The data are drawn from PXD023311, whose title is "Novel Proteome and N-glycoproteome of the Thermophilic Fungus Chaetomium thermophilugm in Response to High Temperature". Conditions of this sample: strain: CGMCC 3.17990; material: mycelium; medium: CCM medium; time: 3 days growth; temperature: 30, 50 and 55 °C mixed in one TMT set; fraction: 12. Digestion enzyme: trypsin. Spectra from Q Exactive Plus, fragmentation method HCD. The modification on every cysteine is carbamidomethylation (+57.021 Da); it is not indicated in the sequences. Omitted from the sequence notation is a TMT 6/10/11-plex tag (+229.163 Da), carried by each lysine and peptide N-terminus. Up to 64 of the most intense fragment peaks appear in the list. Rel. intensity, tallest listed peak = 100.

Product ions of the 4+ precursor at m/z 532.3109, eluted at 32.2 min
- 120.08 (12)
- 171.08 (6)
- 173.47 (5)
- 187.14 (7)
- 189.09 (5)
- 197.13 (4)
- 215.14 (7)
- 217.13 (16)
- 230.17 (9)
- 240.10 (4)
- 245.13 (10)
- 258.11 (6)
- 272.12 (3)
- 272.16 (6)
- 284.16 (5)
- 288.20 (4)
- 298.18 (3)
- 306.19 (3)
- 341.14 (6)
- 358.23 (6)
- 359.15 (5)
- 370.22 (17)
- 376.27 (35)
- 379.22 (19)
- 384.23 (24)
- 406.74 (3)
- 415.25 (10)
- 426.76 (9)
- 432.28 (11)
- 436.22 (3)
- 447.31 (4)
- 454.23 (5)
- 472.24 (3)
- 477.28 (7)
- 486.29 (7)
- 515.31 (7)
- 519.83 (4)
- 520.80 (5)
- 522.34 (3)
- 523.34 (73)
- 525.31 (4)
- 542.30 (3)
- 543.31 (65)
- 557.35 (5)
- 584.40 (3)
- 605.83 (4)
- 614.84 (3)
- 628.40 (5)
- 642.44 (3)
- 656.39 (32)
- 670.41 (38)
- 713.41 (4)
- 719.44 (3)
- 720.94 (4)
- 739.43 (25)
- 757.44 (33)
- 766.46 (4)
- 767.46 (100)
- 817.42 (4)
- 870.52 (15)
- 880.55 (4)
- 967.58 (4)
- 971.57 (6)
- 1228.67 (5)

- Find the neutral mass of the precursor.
  2125.214 Da [(m/z − 1.00728) × 4].

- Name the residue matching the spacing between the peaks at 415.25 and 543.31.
  The gap amounts to 128.06; the matching residue is glutamine (Q) at residue mass 128.06.

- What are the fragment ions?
  y1+ +K at 376.27, y2+ +F at 523.34, y3+ +F at 670.41, y4+ +P at 767.46, y4++ at 384.23, y5+ +L at 880.55, y6+ +S at 967.58, b1+ +Q at 358.23, b2+ +G at 415.25, b3+ +Q at 543.31, b4+ +I at 656.39, b5+ +T at 757.44, b6+ +I at 870.52, b7+ +T at 971.57, b5-H2O+ at 739.43, b10-H2O+ at 1228.67, a3+ at 515.31, a4+ at 628.40, int. TS-H2O at 171.08, int. IT-CO at 187.14, int. TS at 189.09, int. IT-H2O at 197.13, int. IT at 215.14, int. PF-CO at 217.13, int. PF at 245.13, int. SLP at 298.18, immonium F at 120.08, intact tag at 230.17

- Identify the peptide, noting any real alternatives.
  QGQITITSTSLPFFK
Probability: 0.99

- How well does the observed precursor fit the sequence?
  theoretical_mz=532.3120; error=-2.1 ppm.

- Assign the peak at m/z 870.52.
  m/z 870.52 corresponds to b6+, i.e. the first 6 residues (QGQITI), charge 1+.

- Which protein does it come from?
  Glucoamylase (CTHT_0020730, G0S3E5, Chaetomium thermophilum), residues 402 to 416.